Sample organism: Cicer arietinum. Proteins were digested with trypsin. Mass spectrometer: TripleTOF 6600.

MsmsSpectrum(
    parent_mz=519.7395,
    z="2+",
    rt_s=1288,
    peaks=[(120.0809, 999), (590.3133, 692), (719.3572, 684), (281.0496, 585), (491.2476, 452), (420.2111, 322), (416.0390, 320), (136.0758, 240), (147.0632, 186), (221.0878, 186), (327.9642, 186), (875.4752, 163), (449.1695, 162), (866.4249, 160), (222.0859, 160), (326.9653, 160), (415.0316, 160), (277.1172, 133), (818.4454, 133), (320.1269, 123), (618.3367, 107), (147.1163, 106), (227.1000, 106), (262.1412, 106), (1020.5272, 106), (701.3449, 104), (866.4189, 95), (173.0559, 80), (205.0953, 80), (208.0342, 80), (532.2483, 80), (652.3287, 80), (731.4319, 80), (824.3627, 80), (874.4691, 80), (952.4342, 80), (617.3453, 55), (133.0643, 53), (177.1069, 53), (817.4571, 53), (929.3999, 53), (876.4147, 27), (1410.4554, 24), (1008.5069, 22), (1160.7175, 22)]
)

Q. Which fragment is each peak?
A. 120.0809: imm(F); 590.3133: y6; 719.3572: y7; 491.2476: y5; 420.2111: y4; 449.1695: b4; 866.4249: y8; 277.1172: internal-FE; 320.1269: b3; 262.1412: y2; 701.3449: y7-H2O; 173.0559: b2

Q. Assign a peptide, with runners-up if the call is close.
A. {"DGFEVASADK": 0.99}

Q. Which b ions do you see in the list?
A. b2, b3 and b4.

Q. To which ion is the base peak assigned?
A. The annotation at m/z 120.0809 is imm(F), which stands for the immonium ion of phenylalanine.

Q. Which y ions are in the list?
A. y2, y4, y5, y6, y7 and y8.